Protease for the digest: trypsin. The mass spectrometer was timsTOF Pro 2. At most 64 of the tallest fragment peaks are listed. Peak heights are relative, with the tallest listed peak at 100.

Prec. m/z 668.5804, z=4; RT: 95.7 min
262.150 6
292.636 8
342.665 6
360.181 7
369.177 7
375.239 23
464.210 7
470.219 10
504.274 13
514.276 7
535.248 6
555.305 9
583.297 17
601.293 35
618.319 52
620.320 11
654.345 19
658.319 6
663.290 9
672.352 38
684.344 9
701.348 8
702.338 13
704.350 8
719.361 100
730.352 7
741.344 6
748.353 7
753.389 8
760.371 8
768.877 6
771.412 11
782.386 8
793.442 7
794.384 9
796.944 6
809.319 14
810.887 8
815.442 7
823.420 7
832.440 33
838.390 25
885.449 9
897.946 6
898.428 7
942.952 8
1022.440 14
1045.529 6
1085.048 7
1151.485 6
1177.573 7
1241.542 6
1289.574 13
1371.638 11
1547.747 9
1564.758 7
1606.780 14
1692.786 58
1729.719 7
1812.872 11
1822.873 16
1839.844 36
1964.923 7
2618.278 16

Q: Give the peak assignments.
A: 262.150 y2 +SR, 375.239 y3 +L, 504.274 y4 +E, 618.319 y5 +N, 719.361 y6 +T, 360.181 y6(2+), 832.440 y7 +L, 672.352 b6, 771.412 b7 +V, 885.449 b8 +N, 1177.573 b10 +YE, 782.386 b13(2+) +KEE, 1692.786 b14 +E, 1839.844 b15 +F, 601.293 y5-NH3, 701.348 y6-H2O, 702.338 y6-NH3, 815.442 y7-NH3, 1606.780 y13-NH3, 369.177 b3-H2O, 470.219 b4-H2O, 583.297 b5-H2O, 654.345 b6-H2O, 838.390 b14-NH3(2+), 1822.873 b15-NH3, 535.248 internal NYEK

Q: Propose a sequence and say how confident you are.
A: EKETLAVNYEKEEEFLTNELSR
Probability: 0.99
Lower-ranked matches: none in contention

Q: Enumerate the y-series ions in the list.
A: y2, y3, y4, y5, y6 and y7.